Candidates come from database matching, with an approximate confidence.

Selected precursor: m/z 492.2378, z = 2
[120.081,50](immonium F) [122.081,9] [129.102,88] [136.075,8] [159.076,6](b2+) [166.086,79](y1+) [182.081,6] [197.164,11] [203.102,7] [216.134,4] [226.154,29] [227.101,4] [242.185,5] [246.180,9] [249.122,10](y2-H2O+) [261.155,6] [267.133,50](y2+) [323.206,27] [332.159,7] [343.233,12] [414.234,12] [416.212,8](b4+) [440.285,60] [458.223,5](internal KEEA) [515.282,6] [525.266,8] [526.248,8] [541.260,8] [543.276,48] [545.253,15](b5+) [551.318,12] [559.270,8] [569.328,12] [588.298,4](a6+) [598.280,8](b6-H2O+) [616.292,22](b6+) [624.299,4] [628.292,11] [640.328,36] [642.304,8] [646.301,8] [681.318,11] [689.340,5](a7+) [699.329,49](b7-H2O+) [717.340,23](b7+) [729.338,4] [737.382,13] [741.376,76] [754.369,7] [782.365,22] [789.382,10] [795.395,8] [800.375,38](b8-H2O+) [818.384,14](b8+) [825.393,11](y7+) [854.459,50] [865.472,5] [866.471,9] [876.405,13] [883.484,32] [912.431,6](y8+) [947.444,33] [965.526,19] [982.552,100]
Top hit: ASKEEATTF 99%
Mods: none; Chemical formula: C42H66N10O17; Calculated mass: 982.4607 Da; Precursor mass error: +0.3 ppm; Backbone bonds with an ion: 7 of 8; Protein: Ena/VASP-like protein (EVL, Q9UI08); Neutral mass: 982.461 Da; Order not shown by the fragments: K3-E4

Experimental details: Experimental condition: organism: Homo sapiens infected with Mycobacterium bovis BCG; strain: THP-1; material: macrophage-like cells (PMA-differentiated); treatment: infection with BCG-GFP; extract: HLA class I-bound peptides (W6/32 immunoprecipitation); fraction: pooled odd HPLC fractions. The spectra come from peptides that were not subjected to protease digestion. Data were collected on Orbitrap Fusion Lumos.